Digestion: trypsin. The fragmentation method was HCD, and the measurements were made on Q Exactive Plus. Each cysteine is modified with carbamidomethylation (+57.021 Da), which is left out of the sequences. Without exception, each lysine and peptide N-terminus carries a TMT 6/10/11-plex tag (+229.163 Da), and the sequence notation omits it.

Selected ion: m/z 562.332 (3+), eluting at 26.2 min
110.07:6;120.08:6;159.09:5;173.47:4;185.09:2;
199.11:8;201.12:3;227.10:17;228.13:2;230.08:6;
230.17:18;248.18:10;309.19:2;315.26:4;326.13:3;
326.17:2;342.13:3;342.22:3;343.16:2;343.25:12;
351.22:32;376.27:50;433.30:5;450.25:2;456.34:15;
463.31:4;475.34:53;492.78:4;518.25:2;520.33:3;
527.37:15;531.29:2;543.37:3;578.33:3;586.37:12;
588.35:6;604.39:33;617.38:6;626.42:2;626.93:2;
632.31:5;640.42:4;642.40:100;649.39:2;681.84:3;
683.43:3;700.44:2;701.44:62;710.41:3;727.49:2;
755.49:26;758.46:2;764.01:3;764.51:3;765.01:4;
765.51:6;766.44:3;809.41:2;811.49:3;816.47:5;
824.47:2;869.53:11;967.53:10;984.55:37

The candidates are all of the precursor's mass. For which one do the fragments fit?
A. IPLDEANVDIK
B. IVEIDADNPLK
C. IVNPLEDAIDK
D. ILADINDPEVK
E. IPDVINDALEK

D, which is ILADINDPEVK.

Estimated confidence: near certain
Fragment assignments: {"199.11": "int PE-28", "227.10": "int PE", "228.13": "int IN", "230.08": "int ND", "230.17": "cleaved tag", "315.26": "a1", "326.17": "int PEV", "342.13": "int DPE", "342.22": "y4-18^2+", "343.16": "int DIN", "343.25": "b1", "351.22": "y4^2+", "376.27": "y1", "456.34": "b2", "475.34": "y2", "527.37": "b3", "586.37": "y3-18", "604.39": "y3", "642.40": "b4", "683.43": "y4-18", "701.44": "y4", "727.49": "a5", "755.49": "b5", "816.47": "y5", "869.53": "b6", "967.53": "b7-17", "984.55": "b7"}